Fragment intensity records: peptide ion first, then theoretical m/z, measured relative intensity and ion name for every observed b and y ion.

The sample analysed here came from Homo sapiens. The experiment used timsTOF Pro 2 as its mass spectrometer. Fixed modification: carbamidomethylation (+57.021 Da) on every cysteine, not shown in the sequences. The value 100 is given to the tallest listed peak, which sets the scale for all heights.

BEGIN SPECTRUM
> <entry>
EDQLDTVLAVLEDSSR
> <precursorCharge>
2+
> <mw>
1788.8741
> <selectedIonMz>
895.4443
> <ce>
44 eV
MZ	Int.	Ion
245.077	68	b2
349.183	39	y3
373.135	63	b3
464.210	45	y4
486.219	53	b4
593.253	24	y5
601.246	40	b5
702.294	55	b6
706.337	59	y6
801.362	51	b7
805.405	88	y7
876.442	54	y8
914.447	12	b8
985.484	36	b9
989.526	100	y9
1088.595	31	y10
1189.642	50	y11
1197.636	61	b11
1304.669	27	y12
1417.753	19	y13
END SPECTRUM

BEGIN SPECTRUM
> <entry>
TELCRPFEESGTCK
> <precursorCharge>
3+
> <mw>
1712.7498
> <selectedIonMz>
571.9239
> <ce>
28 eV
MZ	Int.	Ion
605.780	51	y10²⁺
681.287	27	y6
685.795	100	y11²⁺
704.314	45	b12²⁺
742.337	22	y12²⁺
806.858	43	y13²⁺
810.330	41	y7
1054.451	36	y9
END SPECTRUM

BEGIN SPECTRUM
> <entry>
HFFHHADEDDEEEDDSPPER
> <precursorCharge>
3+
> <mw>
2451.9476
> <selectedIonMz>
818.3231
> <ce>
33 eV
MZ	Int.	Ion
401.214	51	y3
498.267	36	y4
511.217	100	b8²⁺
690.766	47	b11²⁺
700.326	13	y6
815.353	17	y7
819.808	3	b13²⁺
978.351	61	b16²⁺
1317.508	13	y11
END SPECTRUM